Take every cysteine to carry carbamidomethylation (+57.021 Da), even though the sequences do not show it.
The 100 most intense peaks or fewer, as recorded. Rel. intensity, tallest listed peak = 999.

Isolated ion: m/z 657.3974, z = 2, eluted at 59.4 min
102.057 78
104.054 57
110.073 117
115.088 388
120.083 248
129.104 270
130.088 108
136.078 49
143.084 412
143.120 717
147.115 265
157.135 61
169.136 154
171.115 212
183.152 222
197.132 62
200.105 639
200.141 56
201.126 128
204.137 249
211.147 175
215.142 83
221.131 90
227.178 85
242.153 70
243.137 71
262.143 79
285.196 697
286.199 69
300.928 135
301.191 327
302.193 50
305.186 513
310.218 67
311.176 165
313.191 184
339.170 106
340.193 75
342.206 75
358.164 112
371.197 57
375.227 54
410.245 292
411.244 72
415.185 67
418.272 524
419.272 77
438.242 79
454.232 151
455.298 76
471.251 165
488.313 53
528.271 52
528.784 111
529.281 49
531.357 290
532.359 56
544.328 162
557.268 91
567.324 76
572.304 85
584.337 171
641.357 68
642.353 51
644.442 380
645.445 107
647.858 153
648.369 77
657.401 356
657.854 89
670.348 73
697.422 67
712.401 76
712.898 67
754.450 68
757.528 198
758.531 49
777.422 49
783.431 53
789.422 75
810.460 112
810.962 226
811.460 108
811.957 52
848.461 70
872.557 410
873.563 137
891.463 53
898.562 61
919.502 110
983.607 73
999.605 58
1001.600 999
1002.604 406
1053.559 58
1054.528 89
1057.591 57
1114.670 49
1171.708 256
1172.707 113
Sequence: AAGIEDILIITGK 99%
Monoisotopic mass: 1312.7602 Da; Intensity explained: 62%; Taxon: Carnobacterium maltaromaticum; Residues the ladder does not order: none
Peak annotations: y9+ (1001.600), int GI-CO (143.120), a4+ (285.196), b3+ (200.105), y4+ (418.272), y3+ (305.186), b2+ (143.084), y8+ (872.557), y9+ M+1 (1002.604), a2+ (115.088), y6+ (644.442), y5+ (531.357), y1-H2O+ (129.104), y1+ (147.115), y11+ (1171.708), y2+ (204.137), int GI (171.115), y7+ (757.528), b4+ (313.191), int IEDI (471.251), y8+ M+1 (873.563), y11+ M+1 (1172.707), int IED (358.164), y1-NH3+ (130.088), y6+ M+1 (645.445), b6+ (557.268), int IL (227.178), int IT (215.142), E immonium (102.057), y4+ M+1 (419.272), int DIL (342.206), b7+ (670.348), int IE (243.137), int AGI (242.153), a4+ M+1 (286.199), int GIED (415.185), int IT-H2O (197.132), int AGIE (371.197), y5+ M+1 (532.359), b8+ (783.431), a7+ (642.353), y7+ M+1 (758.531)

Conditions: Sample details: material: bacterial cells; medium: meat simulation medium; time: exponential growth phase. Proteins were cut into peptides with trypsin. Instrument: Q Exactive HF-X (fragmentation by HCD).